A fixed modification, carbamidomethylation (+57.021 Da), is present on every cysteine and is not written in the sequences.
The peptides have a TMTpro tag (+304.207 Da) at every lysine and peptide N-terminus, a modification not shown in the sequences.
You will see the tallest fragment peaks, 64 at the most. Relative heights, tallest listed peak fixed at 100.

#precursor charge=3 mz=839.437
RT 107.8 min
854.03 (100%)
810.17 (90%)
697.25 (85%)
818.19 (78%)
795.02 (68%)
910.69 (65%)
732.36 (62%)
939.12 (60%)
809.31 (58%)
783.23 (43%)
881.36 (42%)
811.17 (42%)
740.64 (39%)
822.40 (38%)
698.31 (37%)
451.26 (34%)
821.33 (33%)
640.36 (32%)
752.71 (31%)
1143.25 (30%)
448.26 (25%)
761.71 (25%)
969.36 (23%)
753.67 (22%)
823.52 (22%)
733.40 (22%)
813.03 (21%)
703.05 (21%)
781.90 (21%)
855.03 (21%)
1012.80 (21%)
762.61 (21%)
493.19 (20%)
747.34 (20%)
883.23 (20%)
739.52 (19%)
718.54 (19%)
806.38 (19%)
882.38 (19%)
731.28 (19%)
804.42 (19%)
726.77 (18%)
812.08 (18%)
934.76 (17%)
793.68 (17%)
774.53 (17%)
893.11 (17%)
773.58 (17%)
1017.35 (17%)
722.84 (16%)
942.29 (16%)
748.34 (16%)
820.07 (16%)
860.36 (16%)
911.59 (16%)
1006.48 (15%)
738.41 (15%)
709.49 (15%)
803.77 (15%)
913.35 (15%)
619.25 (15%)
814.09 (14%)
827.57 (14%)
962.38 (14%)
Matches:
* SINLPMSCLDSIALGFNFGR, probability 90%
Calculated monoisotopic mass: 2515.2888 Da | Explained intensity: 43% | From protein: Microtubule-associated protein 2 (MAP2, P11137) | Residues: 701-720 | Measured neutral mass: 2515.289 Da
Annotation: 493.19 [y4] | 619.25 [b3] | 640.36 [y5] | 697.25 [y6] | 698.31 [y6 isotope] | 718.54 [b10^2+] | 732.36 [b4] | 733.40 [b4 isotope] | 761.71 [b11^2+] | 809.31 [b12-18^2+] | 818.19 [b12^2+] | 854.03 [b13^2+] | 881.36 [y8] | 882.38 [y8 isotope] | 893.11 [y16^2+] | 910.69 [b14^2+] | 939.12 [b15^2+] | 1006.48 [y18^2+] | 1143.25 [b18^2+]

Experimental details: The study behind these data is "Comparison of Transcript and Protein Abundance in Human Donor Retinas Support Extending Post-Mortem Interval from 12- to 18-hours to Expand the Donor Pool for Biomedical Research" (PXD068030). This sample is of Homo sapiens origin. Conditions of this sample: material: retina (macular punch inferior to fovea); mixed in multiplex: post-mortem interval 12 h and 18 h, 7 donors; fraction: high pH fraction 34% acetonitrile. Protease used: trypsin. For these measurements the instrument was Orbitrap Eclipse and fragmentation was done by CID. The fragment scans are low resolution (about ±0.5 m/z).